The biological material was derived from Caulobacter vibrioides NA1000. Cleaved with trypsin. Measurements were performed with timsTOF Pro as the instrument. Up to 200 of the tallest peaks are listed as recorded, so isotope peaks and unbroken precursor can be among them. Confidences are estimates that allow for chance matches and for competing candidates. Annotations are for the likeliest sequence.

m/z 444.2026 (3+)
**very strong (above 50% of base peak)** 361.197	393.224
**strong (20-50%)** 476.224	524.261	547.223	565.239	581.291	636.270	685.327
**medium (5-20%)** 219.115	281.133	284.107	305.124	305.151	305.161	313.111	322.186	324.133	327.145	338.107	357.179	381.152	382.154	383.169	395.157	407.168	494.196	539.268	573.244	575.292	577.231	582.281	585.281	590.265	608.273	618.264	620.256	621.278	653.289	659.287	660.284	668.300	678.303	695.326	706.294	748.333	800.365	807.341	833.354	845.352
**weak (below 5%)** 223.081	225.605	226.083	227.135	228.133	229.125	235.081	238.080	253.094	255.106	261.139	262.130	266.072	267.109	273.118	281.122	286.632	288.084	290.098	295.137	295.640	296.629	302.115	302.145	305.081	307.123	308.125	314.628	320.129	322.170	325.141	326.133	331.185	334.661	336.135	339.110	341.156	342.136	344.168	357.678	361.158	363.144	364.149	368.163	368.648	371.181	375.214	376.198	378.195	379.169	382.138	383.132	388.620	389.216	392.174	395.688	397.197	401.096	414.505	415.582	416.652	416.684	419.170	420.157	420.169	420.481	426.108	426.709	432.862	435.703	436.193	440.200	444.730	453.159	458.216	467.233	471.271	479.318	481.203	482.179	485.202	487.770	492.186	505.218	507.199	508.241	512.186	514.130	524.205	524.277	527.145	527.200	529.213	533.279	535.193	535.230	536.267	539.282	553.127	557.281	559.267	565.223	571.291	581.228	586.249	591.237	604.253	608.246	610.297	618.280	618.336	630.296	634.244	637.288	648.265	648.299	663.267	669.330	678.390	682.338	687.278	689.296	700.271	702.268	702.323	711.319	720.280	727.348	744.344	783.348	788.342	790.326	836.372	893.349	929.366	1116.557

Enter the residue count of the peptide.
The peptide has 13 residues.

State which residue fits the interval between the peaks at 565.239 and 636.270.
Here the gap is 71.031, a match for alanine (A) with its residue mass of 71.037.

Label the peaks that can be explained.
322.186 (y2+ +FR) | 393.224 (y3+ +A) | 524.261 (y4+ +M) | 581.291 (y5+ +G) | 695.326 (y6+ +N) | 324.133 (b3+ +ADH) | 381.152 (b4+ +G) | 565.239 (b6+ +PS) | 636.270 (b7+ +A) | 807.341 (b9+ +NG) | 505.218 (b11++ +MA) | 305.161 (y2-NH3+) | 375.214 (y3-H2O+) | 376.198 (y3-NH3+) | 678.303 (y6-NH3+) | 836.372 (y8-NH3+) | 621.278 (y12-H2O++) | 363.144 (b4-H2O+) | 547.223 (b6-H2O+) | 618.264 (b7-H2O+) | 790.326 (b9-NH3+) | 255.106 (internal SAN-H2O) | 273.118 (internal SAN) | 379.169 (internal HGPS) | 407.168 (internal DHGP) | 382.154 (b4+ iso1)

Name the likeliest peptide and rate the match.
1. ADHGPSANGMAFR (prob. 0.99)